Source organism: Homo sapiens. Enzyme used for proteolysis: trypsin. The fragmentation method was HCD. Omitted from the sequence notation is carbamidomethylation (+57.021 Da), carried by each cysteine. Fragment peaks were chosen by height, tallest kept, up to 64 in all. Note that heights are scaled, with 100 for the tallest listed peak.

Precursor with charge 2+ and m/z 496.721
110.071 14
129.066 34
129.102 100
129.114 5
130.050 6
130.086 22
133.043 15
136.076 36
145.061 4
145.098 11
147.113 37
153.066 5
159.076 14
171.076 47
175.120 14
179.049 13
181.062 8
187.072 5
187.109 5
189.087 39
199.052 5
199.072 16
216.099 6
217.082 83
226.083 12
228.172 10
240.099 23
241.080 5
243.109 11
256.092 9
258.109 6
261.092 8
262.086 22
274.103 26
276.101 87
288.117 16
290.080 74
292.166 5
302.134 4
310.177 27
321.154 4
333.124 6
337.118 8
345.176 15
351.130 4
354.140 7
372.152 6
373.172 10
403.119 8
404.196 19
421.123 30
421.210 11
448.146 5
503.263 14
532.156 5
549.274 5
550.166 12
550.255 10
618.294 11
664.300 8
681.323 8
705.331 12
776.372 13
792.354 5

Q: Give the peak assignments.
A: 179.05: y1 +C | 276.10: y2 +P | 404.20: y3 +K | 503.26: y4 +V | 618.29: y5 +D | 705.33: y6 +S | 776.37: y7 +A | 217.08: b2 +TD | 288.12: b3 +A | 199.07: b2-H2O | 189.09: a2 | 256.09: int DAS-H2O | 274.10: int DAS | 302.13: int SDV | 373.17: int ASDV | 133.04: imm(C(cam))

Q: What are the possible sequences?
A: TDASDVKPC
Confidence: 99%